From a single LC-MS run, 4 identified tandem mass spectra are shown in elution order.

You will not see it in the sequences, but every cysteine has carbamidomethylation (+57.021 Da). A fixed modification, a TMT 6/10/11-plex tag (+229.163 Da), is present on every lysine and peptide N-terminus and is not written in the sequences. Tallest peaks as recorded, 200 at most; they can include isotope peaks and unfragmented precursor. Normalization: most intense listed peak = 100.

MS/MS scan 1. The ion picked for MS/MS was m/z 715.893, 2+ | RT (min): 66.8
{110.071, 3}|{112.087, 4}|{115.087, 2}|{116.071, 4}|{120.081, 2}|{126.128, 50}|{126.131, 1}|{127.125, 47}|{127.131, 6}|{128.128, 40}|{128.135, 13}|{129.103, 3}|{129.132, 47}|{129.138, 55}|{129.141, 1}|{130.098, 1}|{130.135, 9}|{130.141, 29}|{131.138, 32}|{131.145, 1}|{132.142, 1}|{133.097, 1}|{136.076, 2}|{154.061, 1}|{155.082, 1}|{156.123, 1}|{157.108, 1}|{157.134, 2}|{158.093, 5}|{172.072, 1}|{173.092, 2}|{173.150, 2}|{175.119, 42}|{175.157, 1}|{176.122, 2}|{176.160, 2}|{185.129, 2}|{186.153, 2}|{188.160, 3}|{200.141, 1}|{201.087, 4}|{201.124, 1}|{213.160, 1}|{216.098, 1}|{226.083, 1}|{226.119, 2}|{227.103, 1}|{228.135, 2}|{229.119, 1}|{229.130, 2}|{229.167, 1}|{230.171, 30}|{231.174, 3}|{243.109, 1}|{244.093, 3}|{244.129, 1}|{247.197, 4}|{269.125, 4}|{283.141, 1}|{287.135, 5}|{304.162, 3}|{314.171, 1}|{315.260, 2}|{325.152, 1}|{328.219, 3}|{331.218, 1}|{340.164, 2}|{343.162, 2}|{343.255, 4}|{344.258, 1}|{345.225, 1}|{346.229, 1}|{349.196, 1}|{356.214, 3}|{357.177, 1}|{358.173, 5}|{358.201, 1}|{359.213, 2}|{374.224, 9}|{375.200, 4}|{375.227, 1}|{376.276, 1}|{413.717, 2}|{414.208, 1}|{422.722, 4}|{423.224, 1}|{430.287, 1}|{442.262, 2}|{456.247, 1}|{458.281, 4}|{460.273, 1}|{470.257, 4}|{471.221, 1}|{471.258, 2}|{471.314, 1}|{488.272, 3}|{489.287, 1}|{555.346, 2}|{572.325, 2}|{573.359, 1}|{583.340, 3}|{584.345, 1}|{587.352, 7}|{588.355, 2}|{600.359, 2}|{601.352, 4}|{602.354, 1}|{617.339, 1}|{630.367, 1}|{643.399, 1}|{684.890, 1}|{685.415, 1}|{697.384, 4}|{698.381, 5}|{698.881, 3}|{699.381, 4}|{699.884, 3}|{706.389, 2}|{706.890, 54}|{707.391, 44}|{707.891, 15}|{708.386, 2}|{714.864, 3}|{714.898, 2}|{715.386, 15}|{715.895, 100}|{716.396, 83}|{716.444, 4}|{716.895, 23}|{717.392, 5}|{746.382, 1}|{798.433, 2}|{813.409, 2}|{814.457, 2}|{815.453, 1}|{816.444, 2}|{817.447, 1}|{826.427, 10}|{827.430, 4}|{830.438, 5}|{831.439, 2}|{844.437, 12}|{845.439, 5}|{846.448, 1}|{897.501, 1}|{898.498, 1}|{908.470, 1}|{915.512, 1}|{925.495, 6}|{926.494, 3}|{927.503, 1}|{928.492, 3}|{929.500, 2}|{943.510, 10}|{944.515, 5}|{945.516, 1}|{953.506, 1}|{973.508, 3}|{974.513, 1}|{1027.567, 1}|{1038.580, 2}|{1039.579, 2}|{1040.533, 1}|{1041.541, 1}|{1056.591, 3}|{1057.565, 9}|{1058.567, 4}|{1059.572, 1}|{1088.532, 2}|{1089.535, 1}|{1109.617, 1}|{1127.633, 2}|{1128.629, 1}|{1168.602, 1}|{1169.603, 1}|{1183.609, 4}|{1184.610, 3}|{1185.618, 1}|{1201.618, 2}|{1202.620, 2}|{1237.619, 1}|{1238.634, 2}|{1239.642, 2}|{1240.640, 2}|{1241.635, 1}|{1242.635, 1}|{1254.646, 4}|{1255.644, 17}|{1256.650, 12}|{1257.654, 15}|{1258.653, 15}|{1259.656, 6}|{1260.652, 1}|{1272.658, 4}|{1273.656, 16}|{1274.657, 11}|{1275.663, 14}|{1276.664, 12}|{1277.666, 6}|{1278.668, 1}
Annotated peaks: immonium R-NH3 = 112.087 | tag reporter = 126.128 | tag reporter = 126.131 | tag reporter = 127.125 | tag reporter = 127.131 | tag reporter = 128.128 | tag reporter = 128.135 | tag reporter = 129.132 | tag reporter = 129.138 | tag reporter = 129.141 | tag reporter = 130.135 | tag reporter = 130.141 | tag reporter = 131.138 | tag reporter = 131.145 | tag reporter M+1 = 132.142 | y1-H2O = 157.108 | y1-NH3 = 158.093 | y1 = 175.119 | y1 M+1 = 176.122 | y2-NH3 = 229.130 | intact tag = 230.171 | intact tag M+1 = 231.174 | a1 = 315.260 | internal-DNL = 343.162 | b1 = 343.255 | b1 M+1 = 344.258 | internal-NLE = 357.177 | a2 = 430.287 | internal-LENV = 456.247 | b2 = 458.281 | internal-NLEN = 471.221 | b3 = 572.325 | y6 = 617.339 | b4 = 685.415 | precursor-H2O++ = 706.890 | precursor-H2O++ M+1 = 707.391 | precursor-H2O++ M+2 = 707.891 | precursor-H2O++ M+3 = 708.386 | precursor++ = 715.895 | precursor++ M+1 = 716.396 | precursor++ M+2 = 716.895 | precursor++ M+3 = 717.392 | y7 = 746.382 | b5 = 814.457 | b5 M+1 = 815.453 | b6 = 928.492 | b6 M+1 = 929.500 | y9 = 973.508 | y9 M+1 = 974.513 | b7 = 1027.567 | y10 = 1088.532 | y10 M+1 = 1089.535 | b9-NH3 = 1168.602 | b9-NH3 M+1 = 1169.603
Best candidate: LDNLENVSAAR
Certainty: confident
Formula: C57[13C]4H104N17[15N]O21; Matched intensity: 63%

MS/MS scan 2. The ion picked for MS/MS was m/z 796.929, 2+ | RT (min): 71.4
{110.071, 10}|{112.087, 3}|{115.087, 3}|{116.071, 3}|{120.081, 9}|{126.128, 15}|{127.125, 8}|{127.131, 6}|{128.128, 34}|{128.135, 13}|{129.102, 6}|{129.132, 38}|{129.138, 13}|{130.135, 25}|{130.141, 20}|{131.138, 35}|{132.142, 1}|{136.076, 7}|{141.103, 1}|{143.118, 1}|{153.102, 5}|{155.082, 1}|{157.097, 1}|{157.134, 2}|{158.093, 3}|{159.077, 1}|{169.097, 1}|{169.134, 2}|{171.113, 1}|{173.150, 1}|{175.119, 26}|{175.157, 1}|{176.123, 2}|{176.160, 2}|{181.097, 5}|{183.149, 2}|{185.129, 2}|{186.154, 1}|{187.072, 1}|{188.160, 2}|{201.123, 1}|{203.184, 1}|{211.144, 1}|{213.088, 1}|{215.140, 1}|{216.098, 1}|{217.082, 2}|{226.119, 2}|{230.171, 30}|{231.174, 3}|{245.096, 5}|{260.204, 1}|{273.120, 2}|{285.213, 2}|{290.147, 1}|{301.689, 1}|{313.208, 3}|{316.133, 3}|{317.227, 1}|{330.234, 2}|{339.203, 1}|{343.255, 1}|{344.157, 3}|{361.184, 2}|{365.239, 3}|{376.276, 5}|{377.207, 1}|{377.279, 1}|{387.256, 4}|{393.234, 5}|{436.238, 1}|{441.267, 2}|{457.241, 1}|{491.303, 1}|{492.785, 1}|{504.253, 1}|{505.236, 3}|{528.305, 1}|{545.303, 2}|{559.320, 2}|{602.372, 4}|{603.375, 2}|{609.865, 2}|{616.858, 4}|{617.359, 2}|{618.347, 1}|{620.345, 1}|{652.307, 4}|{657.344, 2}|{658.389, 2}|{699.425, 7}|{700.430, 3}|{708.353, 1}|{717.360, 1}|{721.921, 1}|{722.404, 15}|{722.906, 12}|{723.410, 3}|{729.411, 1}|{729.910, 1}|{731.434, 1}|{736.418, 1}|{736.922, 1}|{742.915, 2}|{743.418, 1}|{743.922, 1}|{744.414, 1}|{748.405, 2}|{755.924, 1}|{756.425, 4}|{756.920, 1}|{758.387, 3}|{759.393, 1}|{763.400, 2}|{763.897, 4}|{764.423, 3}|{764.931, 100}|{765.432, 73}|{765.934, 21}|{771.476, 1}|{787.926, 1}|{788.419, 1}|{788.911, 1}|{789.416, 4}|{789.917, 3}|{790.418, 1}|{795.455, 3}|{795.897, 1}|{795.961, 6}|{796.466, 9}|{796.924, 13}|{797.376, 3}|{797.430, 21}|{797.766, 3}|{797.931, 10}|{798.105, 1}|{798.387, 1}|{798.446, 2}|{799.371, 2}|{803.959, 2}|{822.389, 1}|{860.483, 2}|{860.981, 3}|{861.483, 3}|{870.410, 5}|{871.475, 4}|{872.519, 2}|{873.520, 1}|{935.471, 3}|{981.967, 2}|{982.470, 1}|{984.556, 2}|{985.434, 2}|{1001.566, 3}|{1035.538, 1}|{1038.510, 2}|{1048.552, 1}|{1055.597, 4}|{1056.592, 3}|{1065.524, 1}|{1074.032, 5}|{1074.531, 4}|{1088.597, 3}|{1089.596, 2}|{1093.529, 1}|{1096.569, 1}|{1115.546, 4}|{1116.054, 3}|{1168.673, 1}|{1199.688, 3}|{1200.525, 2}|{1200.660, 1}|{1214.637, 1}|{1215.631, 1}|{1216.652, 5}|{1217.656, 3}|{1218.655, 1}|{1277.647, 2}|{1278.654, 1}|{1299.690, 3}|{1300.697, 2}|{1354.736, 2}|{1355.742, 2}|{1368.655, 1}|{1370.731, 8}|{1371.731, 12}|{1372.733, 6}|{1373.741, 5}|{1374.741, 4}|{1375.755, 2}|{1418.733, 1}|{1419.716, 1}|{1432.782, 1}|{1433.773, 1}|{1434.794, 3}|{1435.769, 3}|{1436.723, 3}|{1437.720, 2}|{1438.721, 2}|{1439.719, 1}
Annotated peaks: immonium R-NH3 = 112.087 | tag reporter = 126.128 | tag reporter = 127.125 | tag reporter = 127.131 | tag reporter = 128.128 | tag reporter = 128.135 | tag reporter = 129.132 | tag reporter = 129.138 | tag reporter = 130.135 | tag reporter = 130.141 | tag reporter = 131.138 | tag reporter M+1 = 132.142 | y1-NH3 = 158.093 | y1 = 175.119 | y1 M+1 = 176.123 | intact tag = 230.171 | intact tag M+1 = 231.174 | y2-NH3 = 273.120 | y2 = 290.147 | y3-NH3 = 344.157 | y3 = 361.184 | b1 = 377.207 | b2-CH4SO = 441.267 | y4-NH3 = 457.241 | b3-CH4SO = 528.305 | y5 = 545.303 | b4-CH4SO = 657.344 | y6 = 658.389 | b5-CH4SO = 758.387 | b5-CH4SO M+1 = 759.393 | precursor-CH4SO++ = 764.931 | precursor-CH4SO++ M+1 = 765.432 | precursor-CH4SO++ M+2 = 765.934 | y7 = 771.476 | precursor-H2O++ = 787.926 | precursor-H2O++ M+1 = 788.419 | precursor-H2O++ M+2 = 788.911 | precursor++ = 796.924 | precursor++ M+1 = 797.430 | precursor++ M+2 = 797.931 | precursor++ M+3 = 798.446 | b5 = 822.389 | b6-CH4SO = 871.475 | y8 = 872.519 | y8 M+1 = 873.520 | b6 = 935.471 | b7-CH4SO = 984.556 | y9 = 1001.566 | b7 = 1048.552 | b8-CH4SO = 1055.597 | b8-CH4SO M+1 = 1056.592 | y10 = 1088.597 | y10 M+1 = 1089.596 | b9-CH4SO = 1168.673 | y11 = 1216.652 | y11 M+1 = 1217.656 | y11 M+2 = 1218.655 | b11-CH4SO = 1354.736 | b11-CH4SO M+1 = 1355.742 | b11 = 1418.733 | b11 M+1 = 1419.716
Best candidate: M[Oxidation]QSETLIALADR
Certainty: probable
Formula: C64[13C]4H118N17[15N]O23S; Matched intensity: 61%

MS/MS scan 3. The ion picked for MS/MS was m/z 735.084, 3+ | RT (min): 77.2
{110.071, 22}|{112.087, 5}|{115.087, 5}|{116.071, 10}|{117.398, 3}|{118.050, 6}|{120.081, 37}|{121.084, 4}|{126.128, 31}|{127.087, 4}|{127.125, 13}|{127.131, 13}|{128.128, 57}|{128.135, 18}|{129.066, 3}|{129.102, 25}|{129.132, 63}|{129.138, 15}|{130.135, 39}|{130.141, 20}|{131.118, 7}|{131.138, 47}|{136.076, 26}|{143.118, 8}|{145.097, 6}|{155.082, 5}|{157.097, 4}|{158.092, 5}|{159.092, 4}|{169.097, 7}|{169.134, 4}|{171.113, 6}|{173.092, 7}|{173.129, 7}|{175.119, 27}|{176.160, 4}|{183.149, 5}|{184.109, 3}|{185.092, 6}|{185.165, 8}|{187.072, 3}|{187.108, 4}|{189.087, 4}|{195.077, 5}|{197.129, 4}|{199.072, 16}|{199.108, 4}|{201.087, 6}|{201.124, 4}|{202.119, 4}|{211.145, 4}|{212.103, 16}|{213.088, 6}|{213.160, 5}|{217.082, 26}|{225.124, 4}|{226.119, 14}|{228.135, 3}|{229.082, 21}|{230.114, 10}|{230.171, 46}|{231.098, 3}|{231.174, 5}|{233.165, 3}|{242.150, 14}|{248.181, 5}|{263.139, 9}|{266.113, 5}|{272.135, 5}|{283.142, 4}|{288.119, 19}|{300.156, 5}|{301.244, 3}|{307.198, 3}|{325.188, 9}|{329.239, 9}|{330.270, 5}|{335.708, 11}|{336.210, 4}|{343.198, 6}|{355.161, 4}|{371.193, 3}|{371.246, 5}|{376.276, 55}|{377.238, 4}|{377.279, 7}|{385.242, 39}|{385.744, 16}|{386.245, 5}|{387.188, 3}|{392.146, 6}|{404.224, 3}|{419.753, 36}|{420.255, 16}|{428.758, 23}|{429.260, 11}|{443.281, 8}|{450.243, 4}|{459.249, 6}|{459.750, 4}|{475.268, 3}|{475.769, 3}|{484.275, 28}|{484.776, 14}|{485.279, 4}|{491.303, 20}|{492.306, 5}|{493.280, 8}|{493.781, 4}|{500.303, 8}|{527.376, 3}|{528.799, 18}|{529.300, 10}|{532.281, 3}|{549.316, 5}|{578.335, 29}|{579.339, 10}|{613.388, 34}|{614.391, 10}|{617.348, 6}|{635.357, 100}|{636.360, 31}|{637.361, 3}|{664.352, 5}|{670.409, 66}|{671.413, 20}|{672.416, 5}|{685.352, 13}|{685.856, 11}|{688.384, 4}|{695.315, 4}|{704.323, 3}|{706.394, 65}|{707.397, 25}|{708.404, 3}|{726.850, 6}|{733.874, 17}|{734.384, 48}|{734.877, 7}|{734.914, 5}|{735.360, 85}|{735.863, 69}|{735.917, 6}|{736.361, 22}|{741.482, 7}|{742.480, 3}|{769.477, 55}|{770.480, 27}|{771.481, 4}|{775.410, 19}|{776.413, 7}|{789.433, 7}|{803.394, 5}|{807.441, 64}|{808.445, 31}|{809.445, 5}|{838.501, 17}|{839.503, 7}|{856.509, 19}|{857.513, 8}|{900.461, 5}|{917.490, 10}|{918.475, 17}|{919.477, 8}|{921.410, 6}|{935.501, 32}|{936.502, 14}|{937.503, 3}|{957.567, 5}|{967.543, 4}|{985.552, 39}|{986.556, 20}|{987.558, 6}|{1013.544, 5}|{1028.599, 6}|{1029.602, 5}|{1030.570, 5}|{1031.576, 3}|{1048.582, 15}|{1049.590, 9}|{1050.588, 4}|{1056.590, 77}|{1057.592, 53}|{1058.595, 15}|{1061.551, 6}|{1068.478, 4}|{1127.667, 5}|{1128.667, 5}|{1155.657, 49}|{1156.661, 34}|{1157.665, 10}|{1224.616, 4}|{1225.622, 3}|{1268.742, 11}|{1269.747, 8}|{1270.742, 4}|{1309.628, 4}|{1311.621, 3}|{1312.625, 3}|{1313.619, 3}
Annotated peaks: tag reporter = 126.128 | tag reporter = 127.125 | tag reporter = 127.131 | tag reporter = 128.128 | tag reporter = 128.135 | internal-AG = 129.066 | internal-GV-CO = 129.102 | tag reporter = 129.132 | tag reporter = 129.138 | tag reporter = 130.135 | tag reporter = 130.141 | tag reporter = 131.138 | internal-GL-CO = 143.118 | internal-TA-CO = 145.097 | internal-TA-H2O = 155.082 | internal-GV = 157.097 | internal-VS-H2O = 169.097 | internal-GL = 171.113 | internal-TA = 173.092 | internal-VI-CO = 185.165 | internal-VS = 187.108 | internal-SE-CO = 189.087 | internal-SE-H2O = 199.072 | internal-EA = 201.087 | internal-QT-CO = 202.119 | internal-QT-H2O = 212.103 | internal-VI = 213.160 | internal-SE = 217.082 | internal-GLG = 228.135 | internal-QT = 230.114 | intact tag = 230.171 | intact tag M+1 = 231.174 | internal-IQ = 242.150 | internal-SEA = 288.119 | internal-EAV = 300.156 | a1 = 301.244 | internal-IQT-H2O = 325.188 | b1 = 329.239 | internal-IQT = 343.198 | y1 = 376.276 | y1 M+1 = 377.279 | internal-VSEA = 387.188 | y6++ = 404.224 | b2 = 443.281 | y7-H2O++ = 459.249 | y7-H2O++ M+1 = 459.750 | y2 = 491.303 | y2 M+1 = 492.306 | b3 = 500.303 | y3 = 578.335 | y3 M+1 = 579.339 | b4 = 613.388 | b4 M+1 = 614.391 | y4-H2O = 617.348 | y4 = 635.357 | y4 M+1 = 636.360 | y4 M+2 = 637.361 | b5 = 670.409 | b5 M+1 = 671.413 | b5 M+2 = 672.416 | y5-H2O = 688.384 | y5 = 706.394 | y5 M+1 = 707.397 | y5 M+2 = 708.404 | a6 = 741.482 | a6 M+1 = 742.480 | b6 = 769.477 | b6 M+1 = 770.480 | b6 M+2 = 771.481 | y6-H2O = 789.433 | y6 = 807.441 | y6 M+1 = 808.445 | y6 M+2 = 809.445 | b7-H2O = 838.501 | b7-H2O M+1 = 839.503 | b7 = 856.509 | b7 M+1 = 857.513 | y7-H2O = 917.490 | y7-NH3 = 918.475 | y7-NH3 M+1 = 919.477 | y7 = 935.501 | y7 M+1 = 936.502 | y7 M+2 = 937.503 | a8 = 957.567 | b8-H2O = 967.543 | b8 = 985.552 | b8 M+1 = 986.556 | b8 M+2 = 987.558 | a9 = 1028.599 | a9 M+1 = 1029.602 | y8-H2O = 1030.570 | y8-H2O M+1 = 1031.576 | y8 = 1048.582 | y8 M+1 = 1049.590 | y8 M+2 = 1050.588 | b9 = 1056.590 | b9 M+1 = 1057.592 | b9 M+2 = 1058.595 | a10 = 1127.667 | a10 M+1 = 1128.667 | b10 = 1155.657 | b10 M+1 = 1156.661 | b10 M+2 = 1157.665 | b11 = 1268.742 | b11 M+1 = 1269.747 | b11 M+2 = 1270.742
Best candidate: VNGLGVSEAVIQTAGSDK
Certainty: confident
Formula: C89[13C]8H165N23[15N]2O32; Matched intensity: 66%

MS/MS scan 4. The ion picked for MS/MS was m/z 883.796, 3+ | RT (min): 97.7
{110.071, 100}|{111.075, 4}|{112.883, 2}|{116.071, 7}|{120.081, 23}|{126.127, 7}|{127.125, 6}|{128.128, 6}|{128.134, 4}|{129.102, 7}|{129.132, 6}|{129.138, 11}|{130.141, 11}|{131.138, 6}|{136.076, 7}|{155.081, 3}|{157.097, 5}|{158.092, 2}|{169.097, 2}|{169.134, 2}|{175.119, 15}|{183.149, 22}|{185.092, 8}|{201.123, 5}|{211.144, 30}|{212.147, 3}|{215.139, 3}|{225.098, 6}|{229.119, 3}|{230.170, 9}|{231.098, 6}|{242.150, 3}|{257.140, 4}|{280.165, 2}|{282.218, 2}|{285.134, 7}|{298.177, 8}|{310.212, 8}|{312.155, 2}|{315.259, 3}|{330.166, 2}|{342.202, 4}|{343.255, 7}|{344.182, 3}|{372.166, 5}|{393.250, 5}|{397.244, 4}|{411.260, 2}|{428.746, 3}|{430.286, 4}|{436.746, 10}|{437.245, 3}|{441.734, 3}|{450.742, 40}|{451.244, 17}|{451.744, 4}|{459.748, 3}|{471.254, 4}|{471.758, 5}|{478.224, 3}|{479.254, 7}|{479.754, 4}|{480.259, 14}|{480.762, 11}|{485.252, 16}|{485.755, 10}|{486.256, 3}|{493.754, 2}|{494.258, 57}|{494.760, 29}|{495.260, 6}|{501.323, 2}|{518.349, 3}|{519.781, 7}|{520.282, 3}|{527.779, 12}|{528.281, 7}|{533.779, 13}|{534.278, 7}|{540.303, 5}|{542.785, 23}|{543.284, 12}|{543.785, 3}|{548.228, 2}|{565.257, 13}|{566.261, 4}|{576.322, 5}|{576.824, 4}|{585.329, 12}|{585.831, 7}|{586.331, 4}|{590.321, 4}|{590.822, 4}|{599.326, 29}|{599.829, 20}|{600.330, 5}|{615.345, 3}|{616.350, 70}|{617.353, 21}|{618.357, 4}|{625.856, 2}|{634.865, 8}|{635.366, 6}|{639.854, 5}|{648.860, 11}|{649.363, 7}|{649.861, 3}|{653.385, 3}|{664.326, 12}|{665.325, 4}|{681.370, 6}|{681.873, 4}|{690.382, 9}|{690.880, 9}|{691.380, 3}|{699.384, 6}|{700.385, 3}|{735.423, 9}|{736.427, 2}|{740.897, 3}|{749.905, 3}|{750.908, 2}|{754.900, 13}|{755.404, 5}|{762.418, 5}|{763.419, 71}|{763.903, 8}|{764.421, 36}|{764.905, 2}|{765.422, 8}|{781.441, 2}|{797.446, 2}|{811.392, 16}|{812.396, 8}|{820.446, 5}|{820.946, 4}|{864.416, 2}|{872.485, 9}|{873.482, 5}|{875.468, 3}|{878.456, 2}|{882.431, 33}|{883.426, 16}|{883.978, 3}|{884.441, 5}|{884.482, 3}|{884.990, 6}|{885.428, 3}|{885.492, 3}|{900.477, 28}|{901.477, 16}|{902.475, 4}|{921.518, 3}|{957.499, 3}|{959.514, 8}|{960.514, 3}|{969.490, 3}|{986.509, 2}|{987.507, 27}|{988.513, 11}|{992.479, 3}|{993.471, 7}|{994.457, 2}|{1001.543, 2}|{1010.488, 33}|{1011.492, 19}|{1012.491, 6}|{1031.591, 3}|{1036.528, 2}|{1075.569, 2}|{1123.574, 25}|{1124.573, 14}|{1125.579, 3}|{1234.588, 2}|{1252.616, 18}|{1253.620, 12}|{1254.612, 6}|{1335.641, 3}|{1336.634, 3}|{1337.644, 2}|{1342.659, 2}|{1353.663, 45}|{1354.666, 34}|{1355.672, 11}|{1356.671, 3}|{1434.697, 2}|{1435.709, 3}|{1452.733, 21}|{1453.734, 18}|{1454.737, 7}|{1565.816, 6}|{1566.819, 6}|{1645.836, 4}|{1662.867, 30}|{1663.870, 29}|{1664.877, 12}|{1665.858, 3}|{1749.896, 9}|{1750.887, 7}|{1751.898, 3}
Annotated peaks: immonium H = 110.071 | immonium H M+1 = 111.075 | immonium F = 120.081 | tag reporter = 126.127 | tag reporter = 127.125 | tag reporter = 128.128 | tag reporter = 128.134 | tag reporter = 129.132 | tag reporter = 129.138 | tag reporter = 130.141 | tag reporter = 131.138 | internal-SP-CO = 157.097 | y1-NH3 = 158.092 | y1 = 175.119 | internal-PL-CO = 183.149 | internal-SP = 185.092 | internal-VT = 201.123 | internal-PL = 211.144 | internal-PL M+1 = 212.147 | internal-HS = 225.098 | intact tag = 230.170 | internal-TE = 231.098 | internal-LQ = 242.150 | internal-FH-CO = 257.140 | internal-SPL-H2O = 280.165 | internal-FH = 285.134 | internal-SPL = 298.177 | internal-PLV = 310.212 | internal-VTE-H2O = 312.155 | a1 = 315.259 | internal-VTE = 330.166 | b1 = 343.255 | internal-TEL = 344.182 | internal-FHS = 372.166 | internal-SPLV = 397.244 | internal-PLVT = 411.260 | b2 = 430.286 | b6++ = 450.742 | b6++ M+1 = 451.244 | b6++ M+2 = 451.744 | y4 = 478.224 | b7-H2O++ = 485.252 | b7-H2O++ M+1 = 485.755 | b7-H2O++ M+2 = 486.256 | b7++ = 494.258 | b7++ M+1 = 494.760 | b7++ M+2 = 495.260 | b3 = 501.323 | b8-H2O++ = 533.779 | b8-H2O++ M+1 = 534.278 | internal-PLVTE = 540.303 | b8++ = 542.785 | b8++ M+1 = 543.284 | b8++ M+2 = 543.785 | y5-NH3 = 548.228 | y5 = 565.257 | y5 M+1 = 566.261 | b9-H2O++ = 590.321 | b9-H2O++ M+1 = 590.822 | b9++ = 599.326 | b9++ M+1 = 599.829 | b9++ M+2 = 600.330 | b4 = 616.350 | b4 M+1 = 617.353 | b4 M+2 = 618.357 | b10-H2O++ = 639.854 | b10++ = 648.860 | b10++ M+1 = 649.363 | b10++ M+2 = 649.861 | internal-PLVTEL = 653.385 | y6 = 664.326 | y6 M+1 = 665.325 | b11-H2O++ = 690.382 | b11-H2O++ M+1 = 690.880 | b11-H2O++ M+2 = 691.380 | b11++ = 699.384 | a5 = 735.423 | a5 M+1 = 736.427 | b12-H2O++ = 754.900 | b12-H2O++ M+1 = 755.404 | b5 = 763.419 | b12++ = 763.903 | b5 M+1 = 764.421 | b5 M+2 = 765.422 | y7 = 811.392 | y7 M+1 = 812.396 | b13++ = 820.446 | b13++ M+1 = 820.946 | y8-H2O = 864.416 | a6 = 872.485 | a6 M+1 = 873.482 | b6 = 900.477 | b6 M+1 = 901.477 | b6 M+2 = 902.475 | a7 = 959.514 | a7 M+1 = 960.514 | b7-H2O = 969.490 | b7 = 987.507 | b7 M+1 = 988.513 | y9-H2O = 992.479 | y9-NH3 = 993.471 | y9 = 1010.488 | y9 M+1 = 1011.492 | y9 M+2 = 1012.491 | y10 = 1123.574 | y10 M+1 = 1124.573 | y10 M+2 = 1125.579 | y11 = 1252.616 | y11 M+1 = 1253.620 | y11 M+2 = 1254.612 | y12-H2O = 1335.641 | y12-NH3 = 1336.634 | y12-NH3 M+1 = 1337.644 | y12 = 1353.663 | y12 M+1 = 1354.666 | y12 M+2 = 1355.672 | y12 M+3 = 1356.671 | y13-NH3 = 1435.709 | y13 = 1452.733 | y13 M+1 = 1453.734 | y13 M+2 = 1454.737 | y14 = 1565.816 | y14 M+1 = 1566.819 | y15-NH3 = 1645.836 | y15 = 1662.867 | y15 M+1 = 1663.870 | y15 M+2 = 1664.877 | y15 M+3 = 1665.858 | y16 = 1749.896 | y16 M+1 = 1750.887 | y16 M+2 = 1751.898
Best candidate: LSADFHSPLVTELQAFVSSSER
Certainty: confident
Formula: C115[13C]4H186N29[15N]O38; Matched intensity: 82%; Species: Synechococcus elongatus

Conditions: Biological source: Synechococcus elongatus PCC 7942 = FACHB-805. Pellet and supernatant proteins chloroform-methanol extracted, trypsin digested, TMT labelled and fractionated; nano C18 Reprosil column, 180 min ACN gradient, Orbitrap Fusion Lumos DDA top20 HCD. Experimental condition: strain: PCC 7942; time: dawn; extract: insoluble pellet fraction. Peptides were generated by digestion with trypsin. Note that the data were acquired on Orbitrap Fusion Lumos with HCD fragmentation.